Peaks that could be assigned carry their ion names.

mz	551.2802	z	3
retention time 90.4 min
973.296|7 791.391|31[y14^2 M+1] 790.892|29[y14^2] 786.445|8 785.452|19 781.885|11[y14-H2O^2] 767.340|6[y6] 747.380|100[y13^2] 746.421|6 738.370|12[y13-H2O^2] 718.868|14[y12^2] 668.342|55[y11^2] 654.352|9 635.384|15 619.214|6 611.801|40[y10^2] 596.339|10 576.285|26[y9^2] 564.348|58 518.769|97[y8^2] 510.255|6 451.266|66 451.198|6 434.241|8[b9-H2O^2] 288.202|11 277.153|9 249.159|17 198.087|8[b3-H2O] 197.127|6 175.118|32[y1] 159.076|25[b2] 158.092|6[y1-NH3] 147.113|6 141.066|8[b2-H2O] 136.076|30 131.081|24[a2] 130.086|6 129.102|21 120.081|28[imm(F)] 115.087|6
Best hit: ASGTLADLREQFGMR
Probability correct: 99%
Molecular formula: C69H114N22O23S; Monoisotopic mass: 1650.8148 Da; Matched intensity: 63%; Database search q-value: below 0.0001; Protein: ABC transporter (ATP-binding protein) (BATR1942_02650, A0ABM5LUE4); Protein's organism: Bacillus atrophaeus; Observed mass: 1650.819 Da; Residues whose order the peaks leave open: L8-R9, E10-M14

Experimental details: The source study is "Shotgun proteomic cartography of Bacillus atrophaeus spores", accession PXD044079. The material is from Bacillus atrophaeus ATCC 9372. Cleavage enzyme: trypsin. The instrument in this experiment was Q Exactive HF.